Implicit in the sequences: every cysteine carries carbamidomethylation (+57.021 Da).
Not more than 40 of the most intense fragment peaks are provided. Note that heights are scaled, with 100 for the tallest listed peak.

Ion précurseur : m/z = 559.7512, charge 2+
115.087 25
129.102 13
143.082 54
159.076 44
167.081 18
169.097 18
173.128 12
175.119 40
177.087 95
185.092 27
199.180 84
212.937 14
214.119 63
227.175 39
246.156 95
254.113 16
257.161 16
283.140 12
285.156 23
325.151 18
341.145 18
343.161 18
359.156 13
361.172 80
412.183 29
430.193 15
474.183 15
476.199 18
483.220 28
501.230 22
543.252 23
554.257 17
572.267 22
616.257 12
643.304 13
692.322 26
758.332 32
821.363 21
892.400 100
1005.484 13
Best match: AAAASEAADPSSA - 0.99
PTMs: none
Calculated monoisotopic mass: 1117.4887 Da
Backbone bonds with an ion: 8 of 12
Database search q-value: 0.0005
Order not shown by the fragments: S5-E6, P10-S11, S12-A13
Fragment matches: y2 177.087 | y4 361.172 | y5 476.199 | b2 143.082 | b3 214.119 | b4 285.156 | b6 501.230 | b7 572.267 | b8 643.304 | b9 758.332 | y2-H2O 159.076 | y4-H2O 343.161 | b6-H2O 483.220 | b7-H2O 554.257 | a2 115.087 | a4 257.161 | int. PS-H2O 167.081 | int. PS 185.092 | int. AASE 359.156

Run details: Sample from Nicotiana benthamiana. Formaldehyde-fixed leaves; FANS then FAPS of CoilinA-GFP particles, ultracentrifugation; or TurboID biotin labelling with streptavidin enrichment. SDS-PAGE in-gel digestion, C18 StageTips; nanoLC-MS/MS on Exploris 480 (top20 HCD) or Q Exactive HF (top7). Proteolysis was carried out with trypsin. The software merged each recognised isotope cluster into one peak at charge 1.